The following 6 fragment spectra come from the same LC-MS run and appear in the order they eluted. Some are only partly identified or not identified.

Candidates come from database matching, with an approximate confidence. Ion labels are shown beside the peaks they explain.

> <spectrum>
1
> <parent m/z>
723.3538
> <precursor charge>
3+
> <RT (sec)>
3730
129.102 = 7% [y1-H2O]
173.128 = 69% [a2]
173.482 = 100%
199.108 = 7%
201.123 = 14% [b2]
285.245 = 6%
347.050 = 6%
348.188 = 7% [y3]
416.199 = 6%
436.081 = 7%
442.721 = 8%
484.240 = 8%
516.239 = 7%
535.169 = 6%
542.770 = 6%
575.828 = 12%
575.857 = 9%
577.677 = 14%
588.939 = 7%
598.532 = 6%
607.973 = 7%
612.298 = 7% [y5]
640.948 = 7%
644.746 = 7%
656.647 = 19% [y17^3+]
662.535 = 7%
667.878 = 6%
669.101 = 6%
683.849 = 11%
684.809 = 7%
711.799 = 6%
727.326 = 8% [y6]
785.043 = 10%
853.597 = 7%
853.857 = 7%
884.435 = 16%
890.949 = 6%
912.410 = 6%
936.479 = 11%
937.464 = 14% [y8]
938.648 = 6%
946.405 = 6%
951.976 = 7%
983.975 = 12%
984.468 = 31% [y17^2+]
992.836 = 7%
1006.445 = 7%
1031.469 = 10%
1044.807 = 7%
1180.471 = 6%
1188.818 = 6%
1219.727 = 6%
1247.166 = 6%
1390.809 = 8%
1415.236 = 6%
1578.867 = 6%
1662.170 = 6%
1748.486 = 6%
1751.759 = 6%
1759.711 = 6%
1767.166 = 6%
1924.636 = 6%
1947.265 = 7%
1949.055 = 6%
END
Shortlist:
  TVPTKLEEGEM[+15.9949]PLN[+0.9840]TYSNK | 0.85
Error: +1.9 ppm; Bond coverage: 5 of 18; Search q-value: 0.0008; Neutral mass: 2167.040 Da

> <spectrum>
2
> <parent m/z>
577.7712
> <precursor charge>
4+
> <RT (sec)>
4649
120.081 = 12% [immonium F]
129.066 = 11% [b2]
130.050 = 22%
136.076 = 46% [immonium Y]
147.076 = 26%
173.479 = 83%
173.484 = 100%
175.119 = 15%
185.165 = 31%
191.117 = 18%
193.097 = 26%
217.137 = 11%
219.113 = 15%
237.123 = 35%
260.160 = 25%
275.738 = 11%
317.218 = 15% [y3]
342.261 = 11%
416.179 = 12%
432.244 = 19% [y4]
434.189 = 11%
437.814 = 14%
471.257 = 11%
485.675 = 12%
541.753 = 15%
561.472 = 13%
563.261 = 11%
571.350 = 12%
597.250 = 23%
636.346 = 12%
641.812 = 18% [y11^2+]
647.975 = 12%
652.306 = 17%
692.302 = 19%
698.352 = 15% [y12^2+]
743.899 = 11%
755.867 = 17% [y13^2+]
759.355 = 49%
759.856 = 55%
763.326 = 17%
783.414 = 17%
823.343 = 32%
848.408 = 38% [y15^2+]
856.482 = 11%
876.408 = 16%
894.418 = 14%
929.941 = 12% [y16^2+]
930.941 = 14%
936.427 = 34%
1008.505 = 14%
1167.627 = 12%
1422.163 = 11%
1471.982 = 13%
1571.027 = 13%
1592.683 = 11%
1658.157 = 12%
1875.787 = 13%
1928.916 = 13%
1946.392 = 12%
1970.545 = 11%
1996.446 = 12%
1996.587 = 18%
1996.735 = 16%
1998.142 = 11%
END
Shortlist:
  GAGYTYGQDISEHFNHVN[+0.9840]GLK | 0.80
Neutral mass: 2307.056 Da

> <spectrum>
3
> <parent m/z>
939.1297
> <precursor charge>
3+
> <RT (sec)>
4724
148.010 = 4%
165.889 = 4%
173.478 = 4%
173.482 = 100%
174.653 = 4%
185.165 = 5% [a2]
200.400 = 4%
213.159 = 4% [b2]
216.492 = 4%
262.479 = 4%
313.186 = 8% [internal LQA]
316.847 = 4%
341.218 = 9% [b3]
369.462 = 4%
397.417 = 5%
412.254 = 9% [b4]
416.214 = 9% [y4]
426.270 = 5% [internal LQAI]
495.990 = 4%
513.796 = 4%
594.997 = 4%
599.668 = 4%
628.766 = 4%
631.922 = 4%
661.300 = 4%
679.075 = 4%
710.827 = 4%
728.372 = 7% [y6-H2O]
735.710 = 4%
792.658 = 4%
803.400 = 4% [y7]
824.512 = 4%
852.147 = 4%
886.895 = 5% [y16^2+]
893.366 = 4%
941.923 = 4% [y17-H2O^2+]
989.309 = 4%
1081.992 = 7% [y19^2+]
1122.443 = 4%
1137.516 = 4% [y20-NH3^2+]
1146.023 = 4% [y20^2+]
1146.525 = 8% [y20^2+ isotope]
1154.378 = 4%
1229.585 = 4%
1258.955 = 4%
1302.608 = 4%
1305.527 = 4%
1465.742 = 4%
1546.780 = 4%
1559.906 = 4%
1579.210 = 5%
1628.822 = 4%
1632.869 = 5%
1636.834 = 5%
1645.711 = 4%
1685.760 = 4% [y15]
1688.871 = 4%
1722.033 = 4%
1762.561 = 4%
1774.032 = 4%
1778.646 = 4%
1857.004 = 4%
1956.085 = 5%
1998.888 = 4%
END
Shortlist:
  VLQAIQYVQSNPDEVC[+57.0215]PAGW[+15.9949]KPGDK | 0.40
Neutral mass: 2814.367 Da

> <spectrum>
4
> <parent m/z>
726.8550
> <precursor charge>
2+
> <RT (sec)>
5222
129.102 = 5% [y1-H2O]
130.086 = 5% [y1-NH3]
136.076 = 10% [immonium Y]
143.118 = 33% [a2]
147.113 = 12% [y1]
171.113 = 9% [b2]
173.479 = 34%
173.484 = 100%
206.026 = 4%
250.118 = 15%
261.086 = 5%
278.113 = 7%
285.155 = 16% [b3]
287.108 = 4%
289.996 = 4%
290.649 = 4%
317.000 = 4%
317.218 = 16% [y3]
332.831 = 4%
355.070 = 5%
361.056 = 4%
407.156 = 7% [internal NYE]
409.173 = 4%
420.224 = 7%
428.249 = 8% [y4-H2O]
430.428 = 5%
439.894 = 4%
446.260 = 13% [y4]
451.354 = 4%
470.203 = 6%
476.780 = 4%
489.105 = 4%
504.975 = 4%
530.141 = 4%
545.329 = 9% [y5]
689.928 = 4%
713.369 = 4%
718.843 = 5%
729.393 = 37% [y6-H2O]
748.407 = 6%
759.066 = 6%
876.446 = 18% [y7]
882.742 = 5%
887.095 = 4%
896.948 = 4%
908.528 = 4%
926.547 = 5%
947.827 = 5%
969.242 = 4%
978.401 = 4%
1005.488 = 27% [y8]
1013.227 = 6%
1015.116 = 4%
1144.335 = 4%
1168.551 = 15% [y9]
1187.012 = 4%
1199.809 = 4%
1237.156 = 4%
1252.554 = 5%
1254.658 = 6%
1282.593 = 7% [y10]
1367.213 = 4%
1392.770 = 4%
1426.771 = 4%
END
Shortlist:
  GLNYEEW[+15.9949]VEGLK | 0.75
Neutral mass: 1451.695 Da

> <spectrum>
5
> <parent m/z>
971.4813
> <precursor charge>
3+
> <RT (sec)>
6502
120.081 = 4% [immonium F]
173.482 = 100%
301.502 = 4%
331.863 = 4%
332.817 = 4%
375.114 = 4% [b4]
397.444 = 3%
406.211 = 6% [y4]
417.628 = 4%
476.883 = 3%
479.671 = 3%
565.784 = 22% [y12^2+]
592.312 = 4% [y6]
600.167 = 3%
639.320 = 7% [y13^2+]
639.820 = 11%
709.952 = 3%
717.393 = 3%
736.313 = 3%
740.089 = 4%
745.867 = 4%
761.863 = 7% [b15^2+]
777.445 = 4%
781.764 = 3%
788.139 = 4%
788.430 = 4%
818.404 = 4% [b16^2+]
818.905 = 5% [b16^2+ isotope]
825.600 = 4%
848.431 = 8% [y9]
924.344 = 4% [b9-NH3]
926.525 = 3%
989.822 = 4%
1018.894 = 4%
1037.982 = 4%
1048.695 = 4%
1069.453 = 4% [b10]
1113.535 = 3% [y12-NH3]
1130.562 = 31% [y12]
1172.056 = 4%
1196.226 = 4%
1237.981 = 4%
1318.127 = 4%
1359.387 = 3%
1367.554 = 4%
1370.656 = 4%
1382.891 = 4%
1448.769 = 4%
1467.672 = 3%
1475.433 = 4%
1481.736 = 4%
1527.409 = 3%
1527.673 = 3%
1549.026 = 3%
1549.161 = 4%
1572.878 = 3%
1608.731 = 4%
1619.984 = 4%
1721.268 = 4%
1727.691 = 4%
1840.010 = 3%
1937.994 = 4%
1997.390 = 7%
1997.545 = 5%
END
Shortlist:
  SGDDAFANYKPTIAALFPGQGAQSVGMAK | 0.90
Error: +1.6 ppm; Bond coverage: 8 of 28; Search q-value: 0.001; Protein match: Malonyl-CoA:ACP transacylase (MAT) domain-containing protein (CHLRE_14g621650v5, A0A2K3CY26); Neutral mass: 2911.422 Da

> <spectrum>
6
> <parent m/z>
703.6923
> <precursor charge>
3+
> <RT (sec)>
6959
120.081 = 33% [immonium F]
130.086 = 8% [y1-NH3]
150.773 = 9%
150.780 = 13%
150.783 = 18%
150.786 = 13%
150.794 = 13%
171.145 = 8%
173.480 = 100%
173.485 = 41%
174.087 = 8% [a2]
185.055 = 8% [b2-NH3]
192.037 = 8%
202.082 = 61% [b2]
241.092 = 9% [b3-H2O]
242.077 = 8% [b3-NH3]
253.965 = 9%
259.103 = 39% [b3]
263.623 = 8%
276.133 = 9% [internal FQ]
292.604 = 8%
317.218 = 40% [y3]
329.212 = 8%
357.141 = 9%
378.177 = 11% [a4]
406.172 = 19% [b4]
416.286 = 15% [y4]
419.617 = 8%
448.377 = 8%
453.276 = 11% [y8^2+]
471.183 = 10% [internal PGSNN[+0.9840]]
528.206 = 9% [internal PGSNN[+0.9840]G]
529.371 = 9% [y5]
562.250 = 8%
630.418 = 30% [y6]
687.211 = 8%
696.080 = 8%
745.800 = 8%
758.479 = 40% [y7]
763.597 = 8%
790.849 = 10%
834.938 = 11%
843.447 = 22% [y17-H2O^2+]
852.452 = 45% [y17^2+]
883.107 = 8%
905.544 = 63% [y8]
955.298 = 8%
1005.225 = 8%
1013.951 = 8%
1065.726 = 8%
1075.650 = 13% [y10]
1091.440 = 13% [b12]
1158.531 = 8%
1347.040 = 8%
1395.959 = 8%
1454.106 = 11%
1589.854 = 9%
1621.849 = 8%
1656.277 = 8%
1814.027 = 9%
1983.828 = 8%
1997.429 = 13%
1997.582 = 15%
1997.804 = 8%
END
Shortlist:
  NSGFPGSNN[+0.9840]GTGLFQTIVGLK | 0.80
  NSGFPGSN[+0.9840]NGTGLFQTIVGLK | 0.15
These differ only in where the modification sits.
Protein match: Phosphoribulokinase, chloroplastic (PRKA, P19824); Neutral mass: 2108.055 Da

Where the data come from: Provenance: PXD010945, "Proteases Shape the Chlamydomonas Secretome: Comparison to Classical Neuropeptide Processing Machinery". Sample organism: Chlamydomonas reinhardtii. Soluble secretome of mating Chlamydomonas reinhardtii gametes (plus and minus mixed) was analysed to find proteases and cleaved extracellular matrix proteins such as pherophorins. Proteins were fractionated by SDS-PAGE gel slices and identified by LC-MS/MS. Runs are replicate secretome preparations without a comparison between conditions. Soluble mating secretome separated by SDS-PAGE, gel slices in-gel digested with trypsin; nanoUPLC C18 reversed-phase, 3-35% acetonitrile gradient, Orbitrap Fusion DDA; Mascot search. Experimental condition: material: soluble secretome of mating gametes; extract: SDS-PAGE gel slice, tryptic digest. Digestion: trypsin. Precursors were fragmented using HCD; instrument: Orbitrap Fusion.